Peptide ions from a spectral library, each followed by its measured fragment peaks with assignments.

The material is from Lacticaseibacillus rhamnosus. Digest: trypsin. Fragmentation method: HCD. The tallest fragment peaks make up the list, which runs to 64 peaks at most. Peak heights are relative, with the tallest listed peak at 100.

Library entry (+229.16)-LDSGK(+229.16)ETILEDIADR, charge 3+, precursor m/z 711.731
m=122.826;h=7,
m=122.836;h=4,
m=151.635;h=5,
m=151.656;h=4,
m=158.092;h=4 y1-NH3,
m=175.119;h=79 y1,
m=190.331;h=5,
m=191.896;h=5,
m=191.908;h=6,
m=191.920;h=6,
m=191.939;h=6,
m=228.890;h=15,
m=230.170;h=35 whole tag,
m=250.665;h=11,
m=273.119;h=5 y2-NH3,
m=315.259;h=4 a1,
m=343.254;h=10 b1,
m=344.156;h=4 y3-NH3,
m=376.277;h=5,
m=458.281;h=25 b2,
m=474.268;h=46 y4,
m=480.302;h=4 b5^2,
m=487.257;h=11,
m=491.279;h=10,
m=491.328;h=7,
m=491.403;h=4,
m=544.822;h=16 b6^2,
m=589.294;h=7 y5,
m=595.345;h=11 b7^2,
m=651.886;h=19 b8^2,
m=659.361;h=4,
m=697.057;h=6,
m=697.726;h=8,
m=705.727;h=16 precursor-H2O^3,
m=708.429;h=6 b9^2,
m=708.934;h=9 b9^2 isotope,
m=718.341;h=4 y6,
m=736.412;h=5,
m=761.361;h=7,
m=767.659;h=16,
m=772.950;h=12 b10^2,
m=794.935;h=5 y12^2,
m=829.957;h=5,
m=830.464;h=59 b11^2,
m=838.458;h=29 y13^2,
m=887.006;h=8 b12^2,
m=895.970;h=8 y14^2,
m=944.503;h=5 y8,
m=952.511;h=6,
m=971.521;h=4 b14-NH3^2,
m=979.524;h=11,
m=980.033;h=29 b14^2,
m=980.539;h=41 b14^2 isotope,
m=988.033;h=32,
m=988.531;h=100,
m=1049.083;h=4,
m=1264.758;h=6,
m=1325.324;h=6,
m=1353.504;h=6,
m=1411.211;h=5,
m=1501.802;h=5,
m=1502.789;h=7,
m=1802.936;h=5,
m=1818.935;h=5
Confidence: 99%

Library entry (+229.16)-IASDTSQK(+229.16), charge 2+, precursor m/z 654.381
m=110.071;h=13,
m=122.808;h=8,
m=122.817;h=12,
m=122.822;h=9,
m=122.834;h=11,
m=135.111;h=3,
m=150.560;h=8,
m=150.581;h=7,
m=151.606;h=8,
m=151.627;h=9,
m=152.601;h=6,
m=176.160;h=8,
m=190.352;h=12,
m=191.874;h=8,
m=191.904;h=11,
m=224.166;h=6,
m=228.891;h=24,
m=230.170;h=77 whole tag,
m=248.615;h=11,
m=250.608;h=7,
m=250.649;h=20,
m=315.259;h=24 a1,
m=343.254;h=19 b1,
m=376.275;h=9 y1,
m=414.291;h=14 b2,
m=432.136;h=6,
m=487.299;h=16,
m=487.386;h=7,
m=491.243;h=11,
m=491.295;h=19,
m=491.382;h=9,
m=504.335;h=8 y2,
m=509.775;h=6,
m=591.369;h=8 y3,
m=616.351;h=36 b4,
m=622.856;h=11,
m=632.368;h=11,
m=645.382;h=9 precursor-H2O^2,
m=645.871;h=13 precursor-NH3^2,
m=692.416;h=29 y4,
m=761.359;h=10,
m=761.444;h=12,
m=767.556;h=13,
m=767.653;h=25,
m=767.828;h=11,
m=894.479;h=13 y6,
m=950.499;h=9,
m=965.515;h=38 y7,
m=995.508;h=7,
m=1049.163;h=11,
m=1078.594;h=11,
m=1132.610;h=7,
m=1149.637;h=41,
m=1150.633;h=100,
m=1325.529;h=14,
m=1353.518;h=13
Confidence: 99%

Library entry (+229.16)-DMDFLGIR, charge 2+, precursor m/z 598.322
m=110.071;h=13,
m=112.087;h=6 Imm-R-NH3,
m=120.081;h=14 Imm-F,
m=122.819;h=8,
m=122.827;h=4,
m=143.118;h=11 int(LG-CO),
m=151.630;h=5,
m=151.641;h=5,
m=156.113;h=4,
m=158.092;h=20 y1-NH3,
m=171.113;h=9 int(LG),
m=175.119;h=64 y1,
m=190.315;h=5,
m=190.334;h=6,
m=190.358;h=4,
m=191.901;h=8,
m=191.911;h=8,
m=191.926;h=8,
m=228.893;h=15,
m=230.170;h=21 whole tag,
m=247.075;h=6 int(MD),
m=248.181;h=4,
m=250.647;h=9,
m=250.662;h=7,
m=271.176;h=8 y2-NH3,
m=273.212;h=5,
m=328.198;h=17 y3-NH3,
m=341.168;h=4,
m=345.197;h=25 b1,
m=345.223;h=7 y3,
m=376.276;h=6,
m=419.735;h=6,
m=426.210;h=5,
m=448.245;h=15 a2,
m=472.275;h=5,
m=477.134;h=4,
m=487.185;h=4,
m=487.261;h=12,
m=491.256;h=8,
m=491.302;h=12,
m=541.276;h=4,
m=589.316;h=8 precursor-H2O^2,
m=589.820;h=9 precursor-H2O^2 isotope,
m=591.265;h=98 b3,
m=605.378;h=69 y5,
m=653.458;h=4,
m=701.404;h=15,
m=710.340;h=6 a4,
m=720.402;h=5 y6,
m=738.334;h=42 b4,
m=761.250;h=5,
m=761.328;h=13,
m=767.591;h=10,
m=767.685;h=15,
m=823.423;h=8,
m=851.437;h=43 y7,
m=853.594;h=4,
m=908.439;h=72 b6,
m=966.468;h=16,
m=993.532;h=5 a7,
m=1020.485;h=9,
m=1021.514;h=9 b7,
m=1037.509;h=44,
m=1038.510;h=100
Confidence: 99%

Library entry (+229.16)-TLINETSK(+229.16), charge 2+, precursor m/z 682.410
m=122.848;h=15,
m=122.854;h=13,
m=146.041;h=8,
m=150.262;h=9,
m=150.409;h=9,
m=151.669;h=14,
m=176.159;h=11,
m=190.366;h=15,
m=190.497;h=9,
m=191.953;h=29,
m=191.963;h=10,
m=213.687;h=7,
m=228.886;h=24,
m=230.170;h=100 whole tag,
m=248.181;h=9,
m=248.636;h=11,
m=250.707;h=12,
m=250.724;h=17,
m=250.753;h=8,
m=256.166;h=12,
m=261.960;h=8,
m=273.212;h=7,
m=287.190;h=9,
m=331.218;h=30 b1,
m=345.198;h=16,
m=376.274;h=32 y1,
m=444.302;h=29 b2,
m=450.878;h=7,
m=487.307;h=18,
m=491.404;h=31,
m=557.388;h=23 b3,
m=564.356;h=21 y3,
m=565.844;h=9,
m=588.355;h=13,
m=649.880;h=13,
m=667.906;h=8,
m=671.431;h=10 b4,
m=673.406;h=21 precursor-H2O^2,
m=673.906;h=39 precursor-NH3^2,
m=693.397;h=15 y4,
m=761.462;h=21,
m=767.758;h=13,
m=767.852;h=27,
m=800.476;h=8 b5,
m=807.443;h=26 y5,
m=834.385;h=10,
m=901.516;h=11 b6,
m=920.526;h=24 y6,
m=933.461;h=12,
m=934.461;h=20,
m=988.542;h=12 b7,
m=1019.535;h=7,
m=1033.604;h=11 y7,
m=1134.662;h=9,
m=1160.821;h=9,
m=1205.698;h=54,
m=1206.699;h=94,
m=1208.658;h=13,
m=1209.617;h=8,
m=1210.683;h=9,
m=1325.459;h=15,
m=1353.732;h=10,
m=1366.261;h=8,
m=1411.459;h=8
Confidence: 90%

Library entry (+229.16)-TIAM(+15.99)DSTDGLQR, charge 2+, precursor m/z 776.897
m=122.829;h=1,
m=175.119;h=5 y1,
m=176.160;h=1,
m=190.310;h=1,
m=191.923;h=2,
m=228.896;h=1,
m=230.170;h=6 whole tag,
m=250.667;h=1,
m=286.151;h=2 y2-NH3,
m=303.222;h=3 a1,
m=331.218;h=6 b1,
m=416.306;h=4 a2,
m=444.302;h=3 b2,
m=456.255;h=1 y4-NH3,
m=473.283;h=19 y4,
m=487.186;h=2,
m=491.317;h=3,
m=515.338;h=4 b3,
m=659.393;h=2,
m=713.404;h=5 b5-CH4SO,
m=722.883;h=1,
m=735.892;h=4,
m=744.897;h=100 precursor-CH4SO^2,
m=761.230;h=2,
m=767.634;h=2,
m=767.733;h=2,
m=767.896;h=3 precursor-H2O^2,
m=769.384;h=3,
m=891.413;h=1 y8,
m=974.458;h=2 y9-CH4SO,
m=1008.486;h=1,
m=1016.508;h=8 b8-CH4SO,
m=1045.490;h=3 y10-CH4SO,
m=1073.534;h=2 b9-CH4SO,
m=1080.507;h=4 b8,
m=1109.483;h=1 y10,
m=1158.579;h=3 y11-CH4SO,
m=1178.596;h=1,
m=1186.615;h=2 b10-CH4SO,
m=1259.621;h=2,
m=1325.251;h=1,
m=1330.657;h=3,
m=1331.663;h=8,
m=1378.651;h=1,
m=1379.665;h=1,
m=1394.670;h=2,
m=1395.663;h=2
Confidence: 99%